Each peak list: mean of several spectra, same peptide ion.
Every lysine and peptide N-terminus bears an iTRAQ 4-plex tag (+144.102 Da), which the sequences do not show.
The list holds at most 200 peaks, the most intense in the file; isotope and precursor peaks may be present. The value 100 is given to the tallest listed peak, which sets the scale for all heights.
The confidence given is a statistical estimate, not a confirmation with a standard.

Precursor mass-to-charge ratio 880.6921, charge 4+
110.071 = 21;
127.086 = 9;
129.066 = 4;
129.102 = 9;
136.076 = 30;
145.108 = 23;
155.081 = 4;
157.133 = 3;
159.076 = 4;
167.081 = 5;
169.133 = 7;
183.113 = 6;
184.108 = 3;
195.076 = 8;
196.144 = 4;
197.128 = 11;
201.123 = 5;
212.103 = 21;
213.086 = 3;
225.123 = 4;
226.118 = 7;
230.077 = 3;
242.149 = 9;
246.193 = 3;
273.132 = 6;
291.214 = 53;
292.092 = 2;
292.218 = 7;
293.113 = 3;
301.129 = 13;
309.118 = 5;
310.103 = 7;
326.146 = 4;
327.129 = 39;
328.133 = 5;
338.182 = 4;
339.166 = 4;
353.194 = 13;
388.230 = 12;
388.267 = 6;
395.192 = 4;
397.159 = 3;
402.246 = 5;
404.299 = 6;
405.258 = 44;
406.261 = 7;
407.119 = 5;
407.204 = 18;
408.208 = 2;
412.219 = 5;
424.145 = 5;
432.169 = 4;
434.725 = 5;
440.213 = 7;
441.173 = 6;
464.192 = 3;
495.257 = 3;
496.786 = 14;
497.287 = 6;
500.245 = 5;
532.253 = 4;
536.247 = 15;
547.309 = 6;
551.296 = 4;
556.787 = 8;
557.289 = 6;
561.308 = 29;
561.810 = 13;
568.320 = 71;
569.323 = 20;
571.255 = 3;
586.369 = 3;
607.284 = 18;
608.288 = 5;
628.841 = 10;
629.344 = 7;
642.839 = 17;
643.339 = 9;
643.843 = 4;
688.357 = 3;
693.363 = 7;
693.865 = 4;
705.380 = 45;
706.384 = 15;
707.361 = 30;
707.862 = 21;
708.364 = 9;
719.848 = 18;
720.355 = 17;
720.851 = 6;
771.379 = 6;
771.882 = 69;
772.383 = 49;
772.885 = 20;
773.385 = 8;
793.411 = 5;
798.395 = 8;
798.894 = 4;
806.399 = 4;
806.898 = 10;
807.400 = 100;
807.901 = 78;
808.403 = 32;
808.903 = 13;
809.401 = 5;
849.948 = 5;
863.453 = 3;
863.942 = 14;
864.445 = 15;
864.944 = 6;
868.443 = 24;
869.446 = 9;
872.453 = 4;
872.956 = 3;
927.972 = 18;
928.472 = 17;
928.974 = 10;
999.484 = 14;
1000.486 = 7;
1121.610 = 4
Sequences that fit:
1) FDEALKEYEEAIQINPNDIMYHYNK [very high, 99%]
Modifications: only the fixed ones
Chemical formula: C151[13C]9H239N36[15N]3O48S
Calculated monoisotopic mass: 3518.7393 Da
Backbone bonds with an ion: 20 of 24
Organism: Plasmodium falciparum
Fragment annotation: 807.40 is b11++, 807.90 is y24++++, 568.32 is y3, 771.88 is b10++, 291.21 is y1, 772.38 is b10++ isotope, 705.38 is y4, 405.26 is y2, 327.13 is internal PND, 707.36 is b9++, 136.08 is Y immonium, 561.31 is b7++, 868.44 is y5, 145.11 is whole tag, 707.86 is b9++ isotope, 110.07 is H immonium, 212.10 is internal NP, 569.32 is y3 isotope, 772.89 is b10++ 2nd isotope, 927.97 is b13++, 407.20 is b2, 607.28 is b4, 719.85 is y10++, 720.36 is y10++ isotope, 642.84 is b8++, 928.47 is b13++ isotope, 864.45 is b12++ isotope, 706.38 is y4 isotope, 536.25 is b3, 496.79 is b6++, 999.48 is y6, 863.94 is b12++, 301.13 is internal YH, 561.81 is b7++ isotope, 353.19 is y4++, 388.23 is y2-NH3, 928.97 is b13++ 2nd isotope, 643.34 is b8++ isotope, 869.45 is y5 isotope, 242.15 is internal IQ, 708.36 is b9++ 2nd isotope, 798.40 is b11-H2O++, 556.79 is y7++, 773.39 is b10++ 3rd isotope, 406.26 is y2 isotope, 440.21 is internal PNDI, 292.22 is y1 isotope, 1000.49 is y6 isotope, 720.85 is y10++ 2nd isotope, 273.13 is internal YH-CO, 497.29 is b6++ isotope, 441.17 is internal NPND, 864.94 is b12++ 2nd isotope, 557.29 is y7++ isotope, 434.73 is y5++, 328.13 is internal PND isotope, 500.25 is y6++, 608.29 is b4 isotope, 402.25 is internal KE, 1121.61 is b7, 798.89 is b11-H2O++ isotope, 432.17 is internal MYH, 643.84 is b8++ 2nd isotope, 551.30 is y3-NH3, 326.15 is internal NPN, 571.26 is internal PNDIM, 230.08 is internal ND, 184.11 is internal NP-CO, 293.11 is internal EY, 464.19 is internal YHY, 586.37 is internal EALK, 688.36 is y4-NH3, 408.21 is b2 isotope

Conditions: Organism(s): Plasmodium falciparum. Fragmentation | HCD.